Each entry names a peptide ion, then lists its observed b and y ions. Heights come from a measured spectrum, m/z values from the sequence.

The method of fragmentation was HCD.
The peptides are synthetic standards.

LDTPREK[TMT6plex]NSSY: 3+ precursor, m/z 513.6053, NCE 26
182.081 12 y1+
229.118 19 b2+
269.113 5 y2+
330.166 3 b3+
583.320 2 b5+
592.335 4 b8++
605.325 55 y8++
635.851 11 b9++
655.849 98 y9++
679.367 25 b10++
713.362 100 y10++

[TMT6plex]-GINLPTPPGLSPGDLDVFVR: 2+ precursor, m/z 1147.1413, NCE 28
175.119 15 y1+
274.187 2 y2+
287.192 4 b1+
400.276 15 b2+
421.256 7 y3+
514.319 30 b3+
520.324 47 y4+
627.403 100 b4+
635.351 3 y5+
724.456 4 b5+
734.893 14 y14++
748.435 42 y6+
825.503 63 b6+
833.944 3 y16++
890.486 2 y17++
947.507 1 y18++
1017.536 15 y9+
1076.630 2 b9+
1104.568 12 y10+
1189.714 12 b10+
1217.652 2 y11+
1274.674 4 y12+
1276.746 13 b11+
1371.727 5 y13+
1468.779 31 y14+
1545.847 9 b14+
1569.827 2 y15+
1666.880 30 y16+
1773.958 7 b16+
1779.964 2 y17+
1894.007 2 y18+

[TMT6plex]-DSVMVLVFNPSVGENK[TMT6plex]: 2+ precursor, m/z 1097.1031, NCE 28
345.197 15 b1+
376.276 15 y1+
432.229 16 b2+
490.319 21 y2+
531.298 35 b3+
619.361 6 y3+
662.338 63 b4+
676.383 44 y4+
761.406 85 b5+
775.451 13 y5+
862.483 7 y6+
874.491 89 b6+
959.536 100 y7+
973.559 74 b7+
1073.579 41 y8+
1120.627 32 b8+
1220.647 55 y9+
1234.670 36 b9+
1319.716 34 y10+
1331.723 1 b10+
1418.755 2 b11+
1432.800 30 y11+
1517.823 3 b12+
1531.868 11 y12+
1662.909 9 y13+
1703.888 1 b14+
1761.977 1 y14+
1817.931 1 b15+
1849.009 2 y15+

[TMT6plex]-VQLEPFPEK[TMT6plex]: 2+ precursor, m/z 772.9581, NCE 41
329.239 66 b1+
376.276 52 y1+
457.297 100 b2+
505.318 7 y2+
570.381 34 b3+
602.371 96 y3+
699.424 42 b4+
749.440 13 y4+
796.477 7 b5+
846.492 29 y5+
943.545 5 b6+
975.535 2 y6+
1088.619 2 y7+

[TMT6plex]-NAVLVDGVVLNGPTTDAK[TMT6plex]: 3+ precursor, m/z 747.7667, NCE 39
344.213 9 b1+
376.276 52 y1+
415.250 18 b2+
431.248 11 y6++
447.313 83 y2+
459.758 3 y7++
514.319 65 b3+
562.340 44 y3+
627.403 79 b4+
663.387 36 y4+
726.471 33 b5+
764.435 17 y5+
841.498 32 b6+
861.488 32 y6+
898.520 100 b7+
918.509 32 y7+
997.588 52 b8+
1032.552 18 y8+
1096.656 20 b9+
1145.636 8 y9+
1209.740 3 b10+

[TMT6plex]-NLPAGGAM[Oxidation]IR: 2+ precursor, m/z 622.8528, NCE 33
175.119 36 y1+
288.203 10 y2+
344.213 96 b1+
457.297 100 b2+
620.318 4 y6+
625.387 10 b4+
682.409 5 b5+
691.356 4 y7+
739.430 19 b6+
788.408 55 y8+
810.467 23 b7+
901.492 10 y9+
957.503 14 b8+
1070.587 4 b9+

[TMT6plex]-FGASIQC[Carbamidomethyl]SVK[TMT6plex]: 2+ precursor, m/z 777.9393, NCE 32
376.276 100 y1+
377.239 49 b1+
434.260 31 b2+
475.344 28 y2+
505.297 47 b3+
562.376 36 y3+
592.329 69 b4+
705.413 45 b5+
722.407 58 y4+
833.472 56 b6+
850.465 56 y5+
963.549 22 y6+
993.503 24 b7+
1050.582 40 y7+
1080.535 32 b8+
1121.619 14 y8+
1178.640 59 y9+
1179.603 42 b9+

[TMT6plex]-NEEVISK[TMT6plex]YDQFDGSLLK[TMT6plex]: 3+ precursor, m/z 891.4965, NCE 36
344.213 15 b1+
376.276 52 y1+
473.256 17 b2+
489.360 23 y2+
602.298 30 b3+
602.444 9 y3+
629.874 17 b7++
701.367 30 b4+
711.406 12 b8++
746.497 61 y5+
768.919 100 b9++
814.451 21 b5+
832.948 17 b10++
861.524 19 y6+
886.503 9 y11++
901.483 8 b6+
906.483 8 b11++
930.019 11 y12++
963.996 50 b12++
986.561 8 y13++
992.507 7 b13++
1008.593 16 y7+
1036.023 15 b14++
1092.565 11 b15++
1100.617 9 y15++
1136.651 28 y8+
1149.107 10 b16++
1165.138 6 y16++
1251.678 12 y9+
1414.742 8 y10+
1536.831 4 b9+

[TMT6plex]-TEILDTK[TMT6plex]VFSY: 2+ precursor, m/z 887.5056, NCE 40
182.081 2 y1+
269.113 4 y2+
331.218 35 b1+
460.260 100 b2+
573.345 56 b3+
630.384 43 b7++
679.918 15 b8++
686.429 28 b4+
753.453 5 b9++
796.969 4 b10++
801.456 84 b5+
872.508 9 y5+
902.503 17 b6+
973.556 23 y6+
1088.583 11 y7+
1201.667 16 y8+
1314.751 4 y9+

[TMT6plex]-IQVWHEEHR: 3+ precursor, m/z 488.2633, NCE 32
175.119 44 y1+
312.178 39 y2+
343.254 15 b1+
354.165 52 y5++
441.220 25 y3+
447.204 11 y6++
447.263 19 b5++
471.313 72 b2+
511.785 15 b6++
560.768 5 y8++
570.263 74 y4+
570.381 100 b3+
576.306 17 b7++
644.835 7 b8++
707.322 86 y5+
756.461 40 b4+
893.401 16 y6+
992.470 3 y7+
1022.562 2 b6+
1151.605 2 b7+